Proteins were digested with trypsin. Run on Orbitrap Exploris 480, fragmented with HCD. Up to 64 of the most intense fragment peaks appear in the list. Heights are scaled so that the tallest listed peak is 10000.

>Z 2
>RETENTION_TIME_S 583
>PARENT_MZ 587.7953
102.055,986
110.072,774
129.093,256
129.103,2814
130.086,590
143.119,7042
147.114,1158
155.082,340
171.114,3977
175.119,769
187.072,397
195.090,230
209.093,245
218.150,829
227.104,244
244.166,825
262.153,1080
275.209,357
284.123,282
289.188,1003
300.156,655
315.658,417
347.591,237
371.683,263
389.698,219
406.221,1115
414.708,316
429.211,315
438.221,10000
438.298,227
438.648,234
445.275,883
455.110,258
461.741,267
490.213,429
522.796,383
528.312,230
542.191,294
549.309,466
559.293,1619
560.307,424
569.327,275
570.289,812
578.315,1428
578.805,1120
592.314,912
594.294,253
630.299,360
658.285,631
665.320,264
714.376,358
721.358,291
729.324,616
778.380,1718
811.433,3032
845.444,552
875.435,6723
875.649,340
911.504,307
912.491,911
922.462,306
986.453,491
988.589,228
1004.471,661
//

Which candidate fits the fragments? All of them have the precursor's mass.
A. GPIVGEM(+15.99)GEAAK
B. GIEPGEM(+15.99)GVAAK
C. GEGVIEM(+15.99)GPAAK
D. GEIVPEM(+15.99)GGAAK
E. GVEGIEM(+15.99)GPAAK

B, GIEPGEM(+15.99)GVAAK.

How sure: firm
Marked peaks: y9++ 438.221; a2 143.119; y9 875.435; b2 171.114; y9-CH4SO 811.433; y1-H2O 129.103; y8 778.380; y1 147.114; y9-CH4SO++ 406.221; y3 289.188; E immonium 102.055; y6 592.314; y5 445.275; y2 218.150; y10 1004.471; b3 300.156; y1-NH3 130.086; y10-H2O 986.453; internal GE 187.072; internal PG 155.082; y9-H2O++ 429.211; y7 721.358; internal EPG 284.123; internal EP-H2O 209.093; internal EP 227.104; y8++ 389.698